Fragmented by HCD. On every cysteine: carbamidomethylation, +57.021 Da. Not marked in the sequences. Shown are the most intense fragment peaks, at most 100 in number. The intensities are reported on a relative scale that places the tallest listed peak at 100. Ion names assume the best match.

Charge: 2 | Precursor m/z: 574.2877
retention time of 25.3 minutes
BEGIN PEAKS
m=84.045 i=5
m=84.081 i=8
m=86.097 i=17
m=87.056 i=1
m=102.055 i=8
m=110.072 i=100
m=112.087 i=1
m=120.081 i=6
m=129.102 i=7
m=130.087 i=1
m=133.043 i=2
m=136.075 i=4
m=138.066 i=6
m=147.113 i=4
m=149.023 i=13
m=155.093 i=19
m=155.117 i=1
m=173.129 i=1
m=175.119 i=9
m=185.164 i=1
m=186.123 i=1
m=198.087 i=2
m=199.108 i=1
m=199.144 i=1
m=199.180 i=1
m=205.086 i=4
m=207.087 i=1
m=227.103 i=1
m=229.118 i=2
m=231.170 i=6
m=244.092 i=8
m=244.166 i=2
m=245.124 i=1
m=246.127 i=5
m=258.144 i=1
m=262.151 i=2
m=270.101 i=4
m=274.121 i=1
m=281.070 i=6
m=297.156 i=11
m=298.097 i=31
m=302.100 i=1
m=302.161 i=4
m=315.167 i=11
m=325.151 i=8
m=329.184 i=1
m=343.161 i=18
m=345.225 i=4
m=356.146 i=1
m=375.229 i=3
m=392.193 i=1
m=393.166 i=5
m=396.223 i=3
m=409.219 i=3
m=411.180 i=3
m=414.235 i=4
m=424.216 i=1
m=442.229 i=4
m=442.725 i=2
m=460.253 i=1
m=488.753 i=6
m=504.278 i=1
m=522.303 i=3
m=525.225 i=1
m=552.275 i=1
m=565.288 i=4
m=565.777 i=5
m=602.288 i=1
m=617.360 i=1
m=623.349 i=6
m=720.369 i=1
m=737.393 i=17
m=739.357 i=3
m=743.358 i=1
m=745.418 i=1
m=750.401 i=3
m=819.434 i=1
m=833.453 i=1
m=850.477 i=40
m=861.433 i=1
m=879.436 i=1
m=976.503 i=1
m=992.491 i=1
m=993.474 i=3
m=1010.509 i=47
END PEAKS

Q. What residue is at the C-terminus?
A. It is arginine (R).

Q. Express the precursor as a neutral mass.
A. 1146.561 Da, i.e. (m/z − 1.00728) × 2.

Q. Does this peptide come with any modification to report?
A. The answer is no.

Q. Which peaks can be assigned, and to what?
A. 175.119 -> y1 +R; 262.151 -> y2 +S; 409.219 -> y3 +F; 522.303 -> y4 +L; 623.349 -> y5 +T; 737.393 -> y6 +N; 850.477 -> y7 +L; 1010.509 -> y8 +C; 298.097 -> b2 +HC; 411.180 -> b3 +L; 525.225 -> b4 +N; 739.357 -> b6 +TL; 245.124 -> y2-NH3; 392.193 -> y3-NH3; 720.369 -> y6-NH3; 833.453 -> y7-NH3; 992.491 -> y8-H2O; 993.474 -> y8-NH3; 393.166 -> b3-H2O; 270.101 -> a2; 565.777 -> prec-NH3²⁺; 246.127 -> internal CL-CO; 274.121 -> internal CL; 329.184 -> internal LNT; 86.097 -> L/I immonium; 87.056 -> N immonium; 110.072 -> H immonium; 112.087 -> R-NH3 immonium; 120.081 -> F immonium; 133.043 -> C(cam) immonium

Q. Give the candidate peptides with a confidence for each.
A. HCLNTLFSR, probability 0.99

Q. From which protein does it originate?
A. Probable ATP-dependent RNA helicase DDX6 (DDX6, P26196), residues 323 to 331.

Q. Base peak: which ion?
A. Peak at m/z 110.072, assigned H immonium: the immonium ion of histidine.